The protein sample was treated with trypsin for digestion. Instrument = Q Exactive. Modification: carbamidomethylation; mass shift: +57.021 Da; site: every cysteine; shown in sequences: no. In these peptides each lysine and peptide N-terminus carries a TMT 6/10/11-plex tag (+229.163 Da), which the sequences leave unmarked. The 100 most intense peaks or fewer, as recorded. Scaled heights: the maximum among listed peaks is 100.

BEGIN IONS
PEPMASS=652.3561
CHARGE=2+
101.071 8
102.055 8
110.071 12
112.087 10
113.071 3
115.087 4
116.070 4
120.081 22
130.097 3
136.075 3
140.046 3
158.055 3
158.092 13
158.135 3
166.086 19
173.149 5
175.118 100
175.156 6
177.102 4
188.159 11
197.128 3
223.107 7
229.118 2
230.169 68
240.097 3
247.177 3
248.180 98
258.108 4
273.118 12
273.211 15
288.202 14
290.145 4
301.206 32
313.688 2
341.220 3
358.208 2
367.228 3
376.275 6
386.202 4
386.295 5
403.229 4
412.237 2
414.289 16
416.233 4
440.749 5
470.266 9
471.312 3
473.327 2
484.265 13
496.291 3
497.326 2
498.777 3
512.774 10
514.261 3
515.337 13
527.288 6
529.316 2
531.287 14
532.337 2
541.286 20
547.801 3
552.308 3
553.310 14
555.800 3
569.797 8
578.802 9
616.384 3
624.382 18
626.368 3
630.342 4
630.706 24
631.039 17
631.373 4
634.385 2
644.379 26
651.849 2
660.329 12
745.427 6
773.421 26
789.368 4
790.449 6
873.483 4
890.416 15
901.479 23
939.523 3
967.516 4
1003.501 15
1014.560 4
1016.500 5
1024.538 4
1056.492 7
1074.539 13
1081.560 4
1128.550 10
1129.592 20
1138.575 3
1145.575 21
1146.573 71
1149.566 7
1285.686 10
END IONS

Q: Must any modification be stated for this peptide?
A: No reportable modification.

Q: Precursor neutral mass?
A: In daltons, 1302.698, from (m/z − 1.00728) × 2.

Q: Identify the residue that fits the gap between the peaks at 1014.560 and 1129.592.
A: Gap of 115.032 observed, consistent with residue mass 115.027 for aspartate (D).

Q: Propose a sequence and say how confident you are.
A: ALTEEQLDR [99%]

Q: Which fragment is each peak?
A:
175.12	y1
230.17	tag ion
301.21	b1
773.42	b5
644.38	b4
901.48	b6
1129.59	b8
414.29	b2
1003.50	y8
890.42	y7
273.21	a1
531.29	y4
515.34	b3
158.09	y1-17
273.12	y2-17
660.33	y5
112.09	Imm-R-17
102.06	Imm-E
101.07	Imm-Q
745.43	a5
386.30	a2
1014.56	b7
873.48	a6
789.37	y6
290.15	y2
403.23	y3
386.20	y3-17
616.38	a4
626.37	b4-18
514.26	y4-17
497.33	b3-18

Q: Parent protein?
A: Sulfotransferase domain-containing protein (NEMVEDRAFT_v1g78952, A7REY6), residues 211 to 219 (not unique: other genes encoding it, 1).